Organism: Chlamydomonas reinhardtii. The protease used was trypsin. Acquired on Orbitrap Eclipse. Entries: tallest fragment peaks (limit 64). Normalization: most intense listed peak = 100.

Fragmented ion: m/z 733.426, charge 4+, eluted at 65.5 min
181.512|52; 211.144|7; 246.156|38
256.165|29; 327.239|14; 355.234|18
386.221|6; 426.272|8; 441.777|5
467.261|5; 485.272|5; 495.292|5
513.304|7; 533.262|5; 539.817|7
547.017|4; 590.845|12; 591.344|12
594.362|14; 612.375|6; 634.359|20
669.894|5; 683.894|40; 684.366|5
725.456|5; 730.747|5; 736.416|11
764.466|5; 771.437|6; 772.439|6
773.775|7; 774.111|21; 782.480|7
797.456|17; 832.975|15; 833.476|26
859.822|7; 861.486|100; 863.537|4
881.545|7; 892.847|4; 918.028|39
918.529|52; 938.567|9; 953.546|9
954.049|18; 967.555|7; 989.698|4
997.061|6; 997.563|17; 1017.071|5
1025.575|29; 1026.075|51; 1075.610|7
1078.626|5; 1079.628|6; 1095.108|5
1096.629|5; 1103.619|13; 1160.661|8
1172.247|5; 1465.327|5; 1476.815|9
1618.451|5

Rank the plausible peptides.
AALVASVLGVGSALGAQVVSGRPVPLSLDAR
Match confidence: 99%

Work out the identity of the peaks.
861.486 y17 2+
918.529 y18 2+ isotope
1026.075 y21 2+ isotope
683.894 y13 2+
918.028 y18 2+
246.156 y2
1025.575 y21 2+
256.165 b3
833.476 y16 2+ isotope
634.359 y12 2+
355.234 b4
954.049 y19 2+ isotope
797.456 y15 2+
832.975 y16 2+
594.362 b7-H2O
327.239 a4
1103.619 y23 2+
591.344 y11 2+ isotope
590.845 y11 2+
953.546 y19 2+
938.567 b11
426.272 b5
967.555 y9
211.144 internal-PL
513.304 b6
773.775 y24 3+
881.545 b10
782.480 b9
612.375 b7
386.221 y7 2+
997.061 y20 2+
771.437 y7
1079.628 b13-H2O isotope
1078.626 b13-H2O
495.292 b6-H2O
764.466 b9-H2O
1095.108 y23-NH3 2+
1096.629 b13
725.456 b8
863.537 b10-H2O

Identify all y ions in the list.
y2, y7, y9, y11, y12, y13, y15, y16, y17, y18, y19, y20, y21, y23 and y24.

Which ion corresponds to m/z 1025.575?
That peak, m/z 1025.575, is y21 2+: the last 21 residues (GSALGAQVVSGRPVPLSLDAR), charge 2+.

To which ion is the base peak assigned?
The annotation at m/z 861.486 is y17 2+, which stands for the last 17 residues (GAQVVSGRPVPLSLDAR), charge 2+.